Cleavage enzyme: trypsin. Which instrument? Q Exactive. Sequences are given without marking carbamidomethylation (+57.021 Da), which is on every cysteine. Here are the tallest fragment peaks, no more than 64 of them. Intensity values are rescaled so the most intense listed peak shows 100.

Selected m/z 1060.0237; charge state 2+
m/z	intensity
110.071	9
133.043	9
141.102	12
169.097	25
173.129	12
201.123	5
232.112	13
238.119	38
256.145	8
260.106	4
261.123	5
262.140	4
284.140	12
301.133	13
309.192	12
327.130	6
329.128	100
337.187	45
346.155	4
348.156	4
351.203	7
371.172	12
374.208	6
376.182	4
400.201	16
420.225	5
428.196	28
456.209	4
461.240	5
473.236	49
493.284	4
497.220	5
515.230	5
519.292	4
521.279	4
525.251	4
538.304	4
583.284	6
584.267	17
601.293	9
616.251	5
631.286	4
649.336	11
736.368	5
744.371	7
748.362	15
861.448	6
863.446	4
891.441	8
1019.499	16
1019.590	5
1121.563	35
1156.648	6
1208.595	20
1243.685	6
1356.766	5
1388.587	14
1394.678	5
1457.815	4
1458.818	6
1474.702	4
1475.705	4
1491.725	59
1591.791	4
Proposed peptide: SIPACVPWSPYLFQPNDK
Estimated confidence: near certain, 99%
Lower-ranked matches: nothing close
Mods: only the fixed ones | Calculated monoisotopic mass: 2118.0244 Da | Error: +4.0 ppm | Intensity explained: 59% | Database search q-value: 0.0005 | Precursor neutral mass: 2118.033 Da
Marked peaks:
329.128: internal-PAC
1491.725: y12
473.236: y4
1121.563: y9
428.196: internal-PACV
1208.595: y10
584.267: y5-NH3
748.362: y6
371.172: internal-PWS
173.129: a2
649.336: internal-PYLFQ
133.043: C(cam) immonium
601.293: y5
351.203: b4-H2O
744.371: internal-PWSPYL
374.208: internal-PYL
583.284: y5-H2O
861.448: y7
327.130: internal-PND
201.123: b2
1394.678: y11
461.240: internal-SPYL
1475.705: y12-NH3 isotope
348.156: internal-SPY
376.182: y3
262.140: y2
521.279: internal-PYLF
456.209: y4-NH3
525.251: internal-PACVP
1474.702: y12-NH3
631.286: internal-PWSPY